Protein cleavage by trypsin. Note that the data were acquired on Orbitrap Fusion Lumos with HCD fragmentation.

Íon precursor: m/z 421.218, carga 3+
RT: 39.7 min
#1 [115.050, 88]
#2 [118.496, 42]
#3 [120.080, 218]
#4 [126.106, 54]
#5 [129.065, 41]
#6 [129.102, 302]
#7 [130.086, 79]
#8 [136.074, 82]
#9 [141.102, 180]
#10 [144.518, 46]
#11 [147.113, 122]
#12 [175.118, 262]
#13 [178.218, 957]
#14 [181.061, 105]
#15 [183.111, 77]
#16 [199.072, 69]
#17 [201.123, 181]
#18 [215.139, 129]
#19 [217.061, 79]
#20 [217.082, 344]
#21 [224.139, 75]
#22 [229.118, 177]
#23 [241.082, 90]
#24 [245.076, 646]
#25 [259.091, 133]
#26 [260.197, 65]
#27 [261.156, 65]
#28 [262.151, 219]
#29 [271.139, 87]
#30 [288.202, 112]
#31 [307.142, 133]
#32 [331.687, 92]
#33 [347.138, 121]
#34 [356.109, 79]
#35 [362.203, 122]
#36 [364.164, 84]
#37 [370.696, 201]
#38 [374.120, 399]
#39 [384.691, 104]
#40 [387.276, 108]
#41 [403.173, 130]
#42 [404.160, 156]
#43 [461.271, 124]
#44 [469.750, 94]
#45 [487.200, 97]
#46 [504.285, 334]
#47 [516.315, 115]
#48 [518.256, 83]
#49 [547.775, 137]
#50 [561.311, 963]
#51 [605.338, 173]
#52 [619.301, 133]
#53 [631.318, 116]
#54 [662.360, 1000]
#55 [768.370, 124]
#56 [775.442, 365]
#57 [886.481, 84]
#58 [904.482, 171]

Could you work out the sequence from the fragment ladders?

Charge 3+ and m/z 421.218 put the neutral mass of the precursor at 1260.632 Da.

The y-ion series, read from the C-terminus, with a start of 19.018 (water plus a proton):
y1 175.118: +156.100 = R
y2 262.151: +87.033 = S
y ion 504.285: +242.134 = maybe E + L/I, or K + N; order not shown
y ion 561.311: +57.026 = G
y ion 662.360: +101.049 = T
y ion 775.442: +113.082 = L/I
y ion 904.482: +129.040 = E
Final y -> MH+: 357.16 = residues left unassigned

b ladder, starting at 1.007 for a proton, read from the N-terminus:
b2 229.118: +228.111 = maybe D + L/I, or E + V, or M + P; order not shown
b4 487.200: +258.082 = possibly E + E

The complement of y 904.482 lies 129.05 from b 229.118: E

Result: {228.111}EELTG{242.134}SR, incomplete where a mass is shown. Each L may be isoleucine.

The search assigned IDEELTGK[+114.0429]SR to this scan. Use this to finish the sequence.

228.111 = ID (calculated 228.111)
242.134 = K[+114.0429] (calculated 242.138)
Calculated mass 1260.631 Da; observed 1260.632 Da.

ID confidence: 99%
What each peak is: 175.118: y1+ | 262.151: y2+ | 504.285: y3+ | 561.311: y4+ | 662.360: y5+ | 331.687: y5++ | 775.442: y6+ | 904.482: y7+ | 229.118: b2+ | 487.200: b4+ | 886.481: y7-H2O+ | 201.123: a2+ | 631.318: precursor++ | 356.109: internal-DEE-H2O | 374.120: internal-DEE